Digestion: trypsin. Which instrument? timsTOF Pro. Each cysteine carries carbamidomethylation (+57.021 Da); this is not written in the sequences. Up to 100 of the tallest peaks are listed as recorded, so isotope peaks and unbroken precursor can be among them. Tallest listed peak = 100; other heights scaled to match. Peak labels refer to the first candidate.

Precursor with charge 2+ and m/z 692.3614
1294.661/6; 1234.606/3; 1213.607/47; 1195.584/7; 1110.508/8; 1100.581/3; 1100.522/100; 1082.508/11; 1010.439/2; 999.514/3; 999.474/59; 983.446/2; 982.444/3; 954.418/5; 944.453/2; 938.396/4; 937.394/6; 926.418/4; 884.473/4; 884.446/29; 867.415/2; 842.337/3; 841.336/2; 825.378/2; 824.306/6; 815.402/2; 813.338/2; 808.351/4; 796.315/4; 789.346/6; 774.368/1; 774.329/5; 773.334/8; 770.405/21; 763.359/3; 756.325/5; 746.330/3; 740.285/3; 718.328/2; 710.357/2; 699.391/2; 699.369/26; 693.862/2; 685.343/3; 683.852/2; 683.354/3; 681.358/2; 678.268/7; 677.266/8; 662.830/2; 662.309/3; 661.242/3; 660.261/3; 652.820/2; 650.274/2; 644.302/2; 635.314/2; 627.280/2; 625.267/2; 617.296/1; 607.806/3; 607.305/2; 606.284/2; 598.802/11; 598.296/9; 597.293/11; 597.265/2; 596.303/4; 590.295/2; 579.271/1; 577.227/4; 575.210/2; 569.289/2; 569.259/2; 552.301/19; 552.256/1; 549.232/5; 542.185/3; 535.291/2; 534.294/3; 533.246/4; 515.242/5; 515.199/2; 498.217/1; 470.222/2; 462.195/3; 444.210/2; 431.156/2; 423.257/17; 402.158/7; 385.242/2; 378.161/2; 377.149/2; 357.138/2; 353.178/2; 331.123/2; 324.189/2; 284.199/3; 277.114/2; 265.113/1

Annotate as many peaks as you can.
b3 = 284.199, int(TDN) = 331.123, b4 = 385.242, int(TDNA) = 402.158, y3 = 423.257, int(LTDN) = 444.210, int(NAFE) = 462.195, y4-H2O = 534.294, y4 = 552.301, b6-H2O = 596.303, b6-NH3 = 597.293, y10++ = 607.305, y10++ 13C = 607.806, y5-H2O = 681.358, p-H2O++ = 683.354, p-H2O++ 13C = 683.852, b7 = 685.343, y5 = 699.369, y6 = 770.405, y7-NH3 = 867.415, y7 = 884.446, y8-NH3 = 982.444, y8-NH3 13C = 983.446, y8 = 999.474, y9-H2O = 1082.508, y9 = 1100.522, y10-H2O = 1195.584, y10 = 1213.607, y11-H2O = 1294.661

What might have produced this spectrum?
AVLTDNAFEYLK, near certain, 99%

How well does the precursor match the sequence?
Referenced to the computed m/z of 692.3614, the error is 0.0 ppm.

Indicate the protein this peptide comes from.
Alpha-2-macroglobulin-like (A0A8C1G0T9, Cyprinus carpio), residues 655 to 666 (not unique: other genes encoding it, 2).

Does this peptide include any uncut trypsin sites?
No, none.